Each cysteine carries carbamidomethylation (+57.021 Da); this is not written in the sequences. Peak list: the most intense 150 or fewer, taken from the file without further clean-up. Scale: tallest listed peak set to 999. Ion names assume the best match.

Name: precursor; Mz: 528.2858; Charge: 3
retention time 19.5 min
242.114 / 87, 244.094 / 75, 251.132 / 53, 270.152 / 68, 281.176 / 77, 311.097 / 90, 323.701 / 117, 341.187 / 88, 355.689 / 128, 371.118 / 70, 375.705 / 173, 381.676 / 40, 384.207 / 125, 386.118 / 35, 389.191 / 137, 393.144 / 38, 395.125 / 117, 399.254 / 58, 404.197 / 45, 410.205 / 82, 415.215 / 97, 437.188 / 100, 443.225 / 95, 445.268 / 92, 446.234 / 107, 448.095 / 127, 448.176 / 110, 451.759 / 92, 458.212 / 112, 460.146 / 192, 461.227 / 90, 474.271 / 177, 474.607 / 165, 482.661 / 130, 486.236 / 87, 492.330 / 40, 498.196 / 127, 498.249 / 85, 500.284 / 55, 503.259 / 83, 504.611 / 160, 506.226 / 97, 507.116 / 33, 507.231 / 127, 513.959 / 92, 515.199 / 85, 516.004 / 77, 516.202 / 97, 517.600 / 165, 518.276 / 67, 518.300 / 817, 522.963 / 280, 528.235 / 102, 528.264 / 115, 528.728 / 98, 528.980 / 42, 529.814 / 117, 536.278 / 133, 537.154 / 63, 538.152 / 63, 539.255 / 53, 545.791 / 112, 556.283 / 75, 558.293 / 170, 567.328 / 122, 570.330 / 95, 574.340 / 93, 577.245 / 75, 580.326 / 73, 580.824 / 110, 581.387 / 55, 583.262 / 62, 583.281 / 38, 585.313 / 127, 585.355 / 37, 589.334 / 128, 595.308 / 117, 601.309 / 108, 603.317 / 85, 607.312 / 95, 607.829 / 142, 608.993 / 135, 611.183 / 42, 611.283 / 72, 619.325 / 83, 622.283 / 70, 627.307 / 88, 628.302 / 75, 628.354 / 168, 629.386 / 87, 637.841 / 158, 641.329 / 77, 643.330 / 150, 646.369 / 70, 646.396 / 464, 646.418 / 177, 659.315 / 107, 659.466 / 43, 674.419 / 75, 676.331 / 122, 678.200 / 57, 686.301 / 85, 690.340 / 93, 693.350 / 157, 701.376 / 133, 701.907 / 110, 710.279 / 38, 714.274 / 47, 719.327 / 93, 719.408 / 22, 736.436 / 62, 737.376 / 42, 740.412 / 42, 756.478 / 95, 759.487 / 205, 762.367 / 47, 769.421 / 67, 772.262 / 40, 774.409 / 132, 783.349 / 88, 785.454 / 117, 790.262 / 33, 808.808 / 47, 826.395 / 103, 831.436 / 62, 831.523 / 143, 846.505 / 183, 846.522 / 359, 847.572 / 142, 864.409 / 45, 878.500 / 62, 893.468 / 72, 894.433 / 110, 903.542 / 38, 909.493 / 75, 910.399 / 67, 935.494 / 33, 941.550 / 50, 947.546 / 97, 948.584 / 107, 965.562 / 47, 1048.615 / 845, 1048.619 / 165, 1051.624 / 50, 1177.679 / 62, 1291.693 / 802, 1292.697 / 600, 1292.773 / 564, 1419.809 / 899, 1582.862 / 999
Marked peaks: y4 at 518.300; y5 at 646.396; y5(2+) at 323.701; y6 at 759.487; y7 at 846.505; y8 at 947.546; y8(2+) at 474.271; y9 at 1048.615; y10 at 1177.679; y10(2+) at 589.334; y11 at 1291.693; y12 at 1419.809; y4-18 at 500.284; y10-18(2+) at 580.326; y10-17(2+) at 580.824; y11-17(2+) at 637.841; y12-18(2+) at 701.376; b3-17 at 389.191; b6-18 at 719.327; prec at 1582.862; y11+i at 1292.697
Assignment: YKNETTSLKTELR
Probability correct: 99%
Competing matches: nothing close
PTMs: none
Mass error: -0.4 ppm
Matched intensity: 37%
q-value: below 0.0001
Residues whose order the peaks leave open: T10-R13

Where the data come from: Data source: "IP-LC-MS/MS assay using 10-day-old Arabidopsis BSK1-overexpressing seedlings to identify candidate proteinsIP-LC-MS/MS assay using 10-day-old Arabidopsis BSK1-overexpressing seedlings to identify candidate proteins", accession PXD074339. Source organism: Arabidopsis thaliana. The study seeks proteins that interact with the kinase BSK1 in Arabidopsis. Sample details: material: seedlings; time: 10 days; extract: anti-GFP immunoprecipitation. Proteolytic enzyme: trypsin. The instrument in this experiment was timsTOF Pro; ions were fragmented by CID.